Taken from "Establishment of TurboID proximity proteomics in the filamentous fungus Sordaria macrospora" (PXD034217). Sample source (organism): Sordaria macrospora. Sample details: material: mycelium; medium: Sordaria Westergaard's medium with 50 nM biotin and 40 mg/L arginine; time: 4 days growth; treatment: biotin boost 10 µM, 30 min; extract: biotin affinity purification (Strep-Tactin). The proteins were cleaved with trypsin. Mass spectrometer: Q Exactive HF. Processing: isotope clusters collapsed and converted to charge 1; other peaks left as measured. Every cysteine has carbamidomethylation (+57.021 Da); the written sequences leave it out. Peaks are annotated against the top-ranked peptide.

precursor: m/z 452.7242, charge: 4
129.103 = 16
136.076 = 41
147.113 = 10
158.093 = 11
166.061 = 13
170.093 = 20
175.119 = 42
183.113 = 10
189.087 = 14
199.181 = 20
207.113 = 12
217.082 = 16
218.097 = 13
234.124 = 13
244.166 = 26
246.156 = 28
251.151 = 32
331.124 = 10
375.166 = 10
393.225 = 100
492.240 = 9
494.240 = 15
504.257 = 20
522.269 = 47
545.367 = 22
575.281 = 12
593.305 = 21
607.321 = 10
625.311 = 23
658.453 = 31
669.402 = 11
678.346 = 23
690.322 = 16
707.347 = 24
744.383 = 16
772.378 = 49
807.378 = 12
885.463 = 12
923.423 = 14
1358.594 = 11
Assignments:
y3	393.225
b7	772.378
y4	522.269
y1	175.119
imm Y	136.076
b2	251.151
y2	246.156
y6	707.347
b6	625.311
y5	593.305
y4-H2O	504.257
a7	744.383
internal SE	217.082
y6-NH3	690.322
internal SE-CO	189.087
y8	923.423
b8	885.463
y1-NH3	158.093
internal PGYG	375.166
internal SEN	331.124
Putative peptide: IHPGYGFLSENAEFAR
How sure: 99%
Elemental formula: C83H118N22O24
Bond coverage: 10 of 15
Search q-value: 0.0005
Precursor neutral mass: 1806.868 Da